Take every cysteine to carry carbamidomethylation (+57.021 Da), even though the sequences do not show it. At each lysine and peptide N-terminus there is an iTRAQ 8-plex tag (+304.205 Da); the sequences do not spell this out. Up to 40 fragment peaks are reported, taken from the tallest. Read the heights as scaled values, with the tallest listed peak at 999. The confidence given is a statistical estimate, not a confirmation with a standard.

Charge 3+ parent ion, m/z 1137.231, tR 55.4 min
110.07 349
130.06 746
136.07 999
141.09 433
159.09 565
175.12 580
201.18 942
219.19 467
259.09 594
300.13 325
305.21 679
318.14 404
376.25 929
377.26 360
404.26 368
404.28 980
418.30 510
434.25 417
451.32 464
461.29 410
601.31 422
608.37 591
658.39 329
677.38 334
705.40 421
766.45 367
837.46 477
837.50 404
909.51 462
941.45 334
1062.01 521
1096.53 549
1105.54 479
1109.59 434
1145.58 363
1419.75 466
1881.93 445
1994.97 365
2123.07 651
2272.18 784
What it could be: {"GDSLLDDLLVAENSPFQSDSNSPVLTSER": "60%"}
Measured neutral mass: 3408.671 Da
Assignments:
y1: 175.12
b4: 677.38

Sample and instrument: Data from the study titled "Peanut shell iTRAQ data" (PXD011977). Sampled organism(s): Arachis hypogaea. Proteomic identification and quantitation of peanut shells under different treatment conditions. Samples were iTRAQ-labelled, pooled into two multiplexed sets, and each set was separated into high-pH reversed-phase fractions analysed by LC-MS/MS. The sample: run type: fraction series; material: shell; extract: high-pH reversed-phase peptide fraction; itraq channels: mixed treatment conditions. Digestion protease: trypsin. Analysis was carried out on TripleTOF 5600.